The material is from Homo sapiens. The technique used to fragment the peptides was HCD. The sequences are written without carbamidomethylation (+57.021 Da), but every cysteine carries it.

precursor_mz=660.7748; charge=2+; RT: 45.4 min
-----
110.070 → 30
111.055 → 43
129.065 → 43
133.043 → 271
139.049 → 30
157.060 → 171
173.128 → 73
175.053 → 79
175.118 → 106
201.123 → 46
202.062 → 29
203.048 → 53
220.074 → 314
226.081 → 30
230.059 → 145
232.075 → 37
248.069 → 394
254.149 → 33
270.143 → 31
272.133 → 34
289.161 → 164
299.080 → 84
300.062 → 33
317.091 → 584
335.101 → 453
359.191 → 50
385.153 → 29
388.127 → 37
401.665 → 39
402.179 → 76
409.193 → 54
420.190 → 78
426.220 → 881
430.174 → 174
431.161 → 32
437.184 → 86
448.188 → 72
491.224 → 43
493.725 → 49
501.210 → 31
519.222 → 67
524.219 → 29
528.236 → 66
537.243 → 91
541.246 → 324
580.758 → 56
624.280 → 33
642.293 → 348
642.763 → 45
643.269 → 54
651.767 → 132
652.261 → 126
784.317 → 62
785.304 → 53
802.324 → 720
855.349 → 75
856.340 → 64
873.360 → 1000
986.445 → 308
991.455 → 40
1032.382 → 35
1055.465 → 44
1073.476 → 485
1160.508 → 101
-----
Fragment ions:
110.07,H immonium
133.04,a1
173.13,internal-SL-CO
175.12,y1
201.12,internal-SL
220.07,a2
230.06,b2-H2O
232.08,internal-AC
248.07,b2
272.13,y2-NH3
289.16,y2
317.09,b3-H2O
335.10,b3
359.19,internal-SSLA
401.67,y6++
409.19,y3-NH3
420.19,a4
426.22,y3
430.17,b4-H2O
437.18,y7++
448.19,b4
491.22,a5
493.73,y8++
501.21,b5-H2O
519.22,b5
524.22,y4-NH3
528.24,y9-H2O++
537.24,y9++
541.25,y4
580.76,y10++
624.28,y5-H2O
642.29,y5
651.77,precursor-H2O++
652.26,precursor-NH3++
784.32,y6-H2O
785.30,y6-NH3
802.32,y6
855.35,y7-H2O
856.34,y7-NH3
873.36,y7
986.45,y8
1032.38,b9
1055.47,y9-H2O
1073.48,y9
1160.51,y10
Candidate sequences: {"CSSLACTN[Deamidated]HNR": "firm"}
PTMs: deamidation on N8; Formula: C49H81N19O20S2; Calculated monoisotopic mass: 1319.5347 Da; Precursor error: +0.3 ppm; Bond coverage: 10 of 10